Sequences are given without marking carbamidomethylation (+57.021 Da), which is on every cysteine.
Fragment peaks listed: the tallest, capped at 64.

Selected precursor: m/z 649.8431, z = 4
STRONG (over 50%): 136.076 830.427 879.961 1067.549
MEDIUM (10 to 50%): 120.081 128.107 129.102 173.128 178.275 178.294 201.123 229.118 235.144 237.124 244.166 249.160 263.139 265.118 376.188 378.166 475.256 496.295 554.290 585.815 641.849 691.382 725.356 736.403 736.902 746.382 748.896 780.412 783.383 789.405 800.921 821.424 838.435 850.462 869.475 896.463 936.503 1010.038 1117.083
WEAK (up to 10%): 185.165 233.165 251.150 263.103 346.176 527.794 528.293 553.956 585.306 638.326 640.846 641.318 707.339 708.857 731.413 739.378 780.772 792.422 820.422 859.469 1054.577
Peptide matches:
1. VTYVDFLVYDVLDQHRIFEPK, probability 0.99
Modifications: none | Chemical formula: C123H182N28O34 | Precursor mass error: +2.3 ppm | Bond coverage: 13 of 20 | Precursor neutral mass: 2595.343 Da | Order not fixed by the main ion series: V1-T2, Q14-E19, P20-K21
Peak assignments:
y2	244.166
y8	1054.577
y8++	527.794
y9++	585.306
y10++	641.849
y11++	691.382
y12++	748.896
y13++	830.427
y13+++	553.956
y14++	879.961
y15++	936.503
y16++	1010.038
y17++	1067.549
y18++	1117.083
b2	201.123
b6	725.356
b7	838.435
y1-H2O	129.102
y13-H2O++	821.424
b3-H2O	346.176
b6-H2O	707.339
b7-H2O	820.422
a2	173.128
LD internal	229.118
YV-CO internal	235.144
TY-CO internal	237.124
DF internal	263.103
YV internal	263.139
TY internal	265.118
DFL internal	376.188
YVD internal	378.166
VDFL internal	475.256
immonium F	120.081
immonium Y	136.076
y8++ 13C	528.293
y13+++ 13C	554.290

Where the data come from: The origin of the sample is Mus musculus. Recorded for this sample: material: chromatoid body from testis; genotype: control (Smg6 floxed, Ngn3-Cre negative); extract: DDX4 immunoprecipitation (chromatoid body isolation). Proteins were digested with trypsin. Spectra were acquired by HCD fragmentation; the instrument was LTQ Orbitrap Elite.